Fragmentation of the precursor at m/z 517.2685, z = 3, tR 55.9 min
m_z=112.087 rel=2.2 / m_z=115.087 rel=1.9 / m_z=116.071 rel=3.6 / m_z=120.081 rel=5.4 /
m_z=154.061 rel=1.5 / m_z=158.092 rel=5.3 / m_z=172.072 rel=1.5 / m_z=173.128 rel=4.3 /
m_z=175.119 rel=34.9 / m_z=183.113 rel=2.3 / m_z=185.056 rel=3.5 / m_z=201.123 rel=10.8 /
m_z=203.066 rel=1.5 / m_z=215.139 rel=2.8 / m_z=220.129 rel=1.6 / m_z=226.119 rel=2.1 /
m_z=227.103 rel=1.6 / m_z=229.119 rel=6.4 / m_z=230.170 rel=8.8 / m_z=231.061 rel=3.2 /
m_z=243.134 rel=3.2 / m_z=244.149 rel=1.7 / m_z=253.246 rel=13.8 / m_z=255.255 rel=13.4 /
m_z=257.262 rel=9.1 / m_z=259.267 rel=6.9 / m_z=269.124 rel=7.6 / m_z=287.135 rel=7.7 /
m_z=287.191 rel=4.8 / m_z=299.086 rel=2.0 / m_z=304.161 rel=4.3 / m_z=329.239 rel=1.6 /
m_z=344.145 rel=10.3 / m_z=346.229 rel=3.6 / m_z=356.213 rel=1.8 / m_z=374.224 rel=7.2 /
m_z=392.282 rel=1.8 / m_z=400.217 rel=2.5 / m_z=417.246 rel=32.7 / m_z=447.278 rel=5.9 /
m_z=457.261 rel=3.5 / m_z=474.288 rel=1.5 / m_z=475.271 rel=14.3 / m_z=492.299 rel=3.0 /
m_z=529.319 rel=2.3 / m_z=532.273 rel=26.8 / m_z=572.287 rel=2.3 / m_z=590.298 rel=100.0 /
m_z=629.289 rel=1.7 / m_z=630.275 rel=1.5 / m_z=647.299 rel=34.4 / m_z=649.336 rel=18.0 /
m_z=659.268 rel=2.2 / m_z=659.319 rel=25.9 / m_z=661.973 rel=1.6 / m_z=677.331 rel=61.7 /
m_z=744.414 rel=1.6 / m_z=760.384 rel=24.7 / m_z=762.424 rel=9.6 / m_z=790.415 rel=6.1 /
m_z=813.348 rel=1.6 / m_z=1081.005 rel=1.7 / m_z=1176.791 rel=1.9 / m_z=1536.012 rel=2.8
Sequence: (tmt)-GSTDSILDDIER, probability 0.70; else (tmt)-GSTDSILDDLER, probability 0.30
I/L variants: identical fragment masses.
Measured neutral mass: 1548.784 Da
Ions assigned (first sequence): {"Imm-R-NH3": 112.087, "y1-NH3": 158.092, "int SI-CO": 173.128, "y1": 175.119, "int SI-H2O": 183.113, "int DS-H2O": 185.056, "int SI": 201.123, "int DS": 203.066, "int IE-CO": 215.139, "int LD": 229.119, "cleaved tag": 230.170, "int DD": 231.061, "int IE": 243.134, "y2-NH3": 287.135, "b1": 287.191, "y2": 304.161, "int LDD": 344.145, "a2": 346.229, "b2-H2O": 356.213, "b2": 374.224, "y3-NH3": 400.217, "y3": 417.246, "a3": 447.278, "b3-H2O": 457.261, "b3": 475.271, "y4": 532.273, "b4-H2O": 572.287, "b4": 590.298, "y5-H2O": 629.289, "y5-NH3": 630.275, "y5": 647.299, "a5": 649.336, "b5-H2O": 659.319, "b5": 677.331, "y6": 760.384, "a6": 762.424, "b6": 790.415}

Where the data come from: Sample species: Lathyrus oleraceus subsp. oleraceus. The sample: material: seed protein isolate. The protease used was trypsin. Tandem mass spectra were obtained on Q Exactive.